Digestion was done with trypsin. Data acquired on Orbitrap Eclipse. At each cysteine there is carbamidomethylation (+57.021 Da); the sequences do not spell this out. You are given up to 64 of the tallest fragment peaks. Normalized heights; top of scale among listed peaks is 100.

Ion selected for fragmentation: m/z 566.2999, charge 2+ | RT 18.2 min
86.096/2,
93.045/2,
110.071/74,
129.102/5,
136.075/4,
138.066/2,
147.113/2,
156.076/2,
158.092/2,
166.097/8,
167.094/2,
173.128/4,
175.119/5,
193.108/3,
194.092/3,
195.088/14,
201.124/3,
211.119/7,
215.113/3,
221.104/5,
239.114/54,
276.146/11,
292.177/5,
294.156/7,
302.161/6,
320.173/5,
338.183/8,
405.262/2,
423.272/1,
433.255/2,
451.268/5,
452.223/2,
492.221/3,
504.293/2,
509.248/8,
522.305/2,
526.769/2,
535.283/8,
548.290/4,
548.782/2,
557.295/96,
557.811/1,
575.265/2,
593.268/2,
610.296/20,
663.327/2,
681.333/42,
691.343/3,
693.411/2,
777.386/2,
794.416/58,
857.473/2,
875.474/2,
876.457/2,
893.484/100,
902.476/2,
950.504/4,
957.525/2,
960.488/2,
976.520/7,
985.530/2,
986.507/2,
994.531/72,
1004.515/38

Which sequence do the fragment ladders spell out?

The precursor is at m/z 566.2999, its charge is 2+, and its neutral mass is 1130.585 Da.

Starting from water plus a proton (19.018), the y series reads from the C-terminus:
y1 175.119: +156.101 = R
y(n) 452.223: +277.104 = a gap (could be N + Y, in either order)
y(n) 509.248: +57.025 = G
y(n) 610.296: +101.048 = T
y(n) 681.333: +71.037 = A
y(n) 794.416: +113.083 = L/I
y(n) 893.484: +99.068 = V
y(n) 994.531: +101.047 = T
Step from the last y ion to MH+: 137.06 = H

b ions: N-terminus first, starting mass one proton (1.007):
b2 239.114: +238.107 = a gap (could be H + T, in either order)
b3 338.183: +99.069 = V
b4 451.268: +113.085 = L/I
b5 522.305: +71.037 = A

From these steps alone: HTVLATG[gap 277.104]R. Mass does not tell L from I, so L stands for either.

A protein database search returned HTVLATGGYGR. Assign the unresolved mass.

277.104 = GYG (calculated 277.106)
Its calculated mass is 1130.583 Da, and the precursor gives 1130.585.

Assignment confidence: very strong
Fragment annotation: {"175.119": "y1", "452.223": "y4", "509.248": "y5", "610.296": "y6", "681.333": "y7", "794.416": "y8", "893.484": "y9", "994.531": "y10", "239.114": "b2", "338.183": "b3", "451.268": "b4", "522.305": "b5", "158.092": "y1-NH3", "215.113": "y2-NH3", "492.221": "y5-NH3", "593.268": "y6-NH3", "663.327": "y7-H2O", "777.386": "y8-NH3", "875.474": "y9-H2O", "876.457": "y9-NH3", "976.520": "y10-H2O", "221.104": "b2-H2O", "320.173": "b3-H2O", "433.255": "b4-H2O", "504.293": "b5-H2O", "211.119": "a2", "423.272": "a4", "557.295": "parent-H2O++", "173.128": "int. TV-CO", "201.124": "int. TV", "86.096": "L/I immonium", "110.071": "H immonium", "136.075": "Y immonium"}